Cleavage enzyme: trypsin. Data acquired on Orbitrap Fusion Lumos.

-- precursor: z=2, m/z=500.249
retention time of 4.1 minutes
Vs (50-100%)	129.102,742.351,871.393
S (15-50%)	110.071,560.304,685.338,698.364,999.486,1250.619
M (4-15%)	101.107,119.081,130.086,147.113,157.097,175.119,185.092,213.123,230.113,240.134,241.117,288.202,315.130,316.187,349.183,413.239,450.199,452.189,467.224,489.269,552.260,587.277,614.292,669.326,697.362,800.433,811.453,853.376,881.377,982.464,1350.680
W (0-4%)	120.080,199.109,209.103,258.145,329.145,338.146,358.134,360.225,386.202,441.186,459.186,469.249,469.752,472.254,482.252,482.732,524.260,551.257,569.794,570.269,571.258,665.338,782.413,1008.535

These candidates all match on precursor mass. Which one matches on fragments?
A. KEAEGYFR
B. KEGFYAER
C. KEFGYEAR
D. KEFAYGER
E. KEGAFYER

The peptide is KEGAFYER (E).

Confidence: very high
Fragment annotation: 101.107: a1, 120.080: F immonium, 175.119: y1, 185.092: b4-NH3++, 240.134: b2-H2O, 241.117: b2-NH3, 258.145: b2, 386.202: b4, 450.199: y3-NH3, 467.224: y3, 614.292: y4, 742.351: y6, 853.376: y7-H2O, 871.393: y7, 999.486: p